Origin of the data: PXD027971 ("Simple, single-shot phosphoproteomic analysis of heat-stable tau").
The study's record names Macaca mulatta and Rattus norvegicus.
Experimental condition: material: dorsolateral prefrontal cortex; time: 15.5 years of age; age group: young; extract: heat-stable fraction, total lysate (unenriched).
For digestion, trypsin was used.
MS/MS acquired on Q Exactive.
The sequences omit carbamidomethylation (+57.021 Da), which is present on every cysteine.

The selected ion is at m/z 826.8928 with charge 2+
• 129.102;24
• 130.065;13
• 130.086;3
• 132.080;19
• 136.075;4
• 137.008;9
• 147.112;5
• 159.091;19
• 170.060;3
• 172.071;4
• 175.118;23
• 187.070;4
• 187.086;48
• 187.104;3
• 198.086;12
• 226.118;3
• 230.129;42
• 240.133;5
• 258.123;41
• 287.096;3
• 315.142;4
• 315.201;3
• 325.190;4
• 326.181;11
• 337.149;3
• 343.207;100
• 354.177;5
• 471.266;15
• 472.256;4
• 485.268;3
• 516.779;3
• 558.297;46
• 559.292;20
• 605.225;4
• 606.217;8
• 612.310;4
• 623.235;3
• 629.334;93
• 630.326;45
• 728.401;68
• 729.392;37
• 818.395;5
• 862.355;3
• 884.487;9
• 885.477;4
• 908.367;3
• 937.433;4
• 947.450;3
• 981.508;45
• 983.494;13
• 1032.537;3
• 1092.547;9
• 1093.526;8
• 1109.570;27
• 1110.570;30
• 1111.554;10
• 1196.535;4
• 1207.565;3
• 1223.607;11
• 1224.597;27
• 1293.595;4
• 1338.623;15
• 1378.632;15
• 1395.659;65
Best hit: AWGNNQ(-17.03)DGVVASQPAR (0.65); AWGNN(-17.03)QDGVVASQPAR (0.05)
Positional isomers that this scan does not fully resolve.
Precursor neutral mass: 1651.771 Da
Matched peaks (first sequence):
- y1, 175.118
- y3, 343.207
- y4, 471.266
- y5, 558.297
- y6, 629.334
- y7, 728.401
- y9, 884.487
- y12, 1224.597
- y13, 1338.623
- y14, 1395.659
- b2, 258.123
- b3, 315.142
- y3-NH3, 326.181
- y6-NH3, 612.310
- y10-H2O, 981.508
- y11-H2O, 1092.547
- y11-NH3, 1093.526
- y12-NH3, 1207.565
- y14-NH3, 1378.632
- a2, 230.129
- internal GN, 172.071
- internal QP, 226.118
- imm(W), 159.091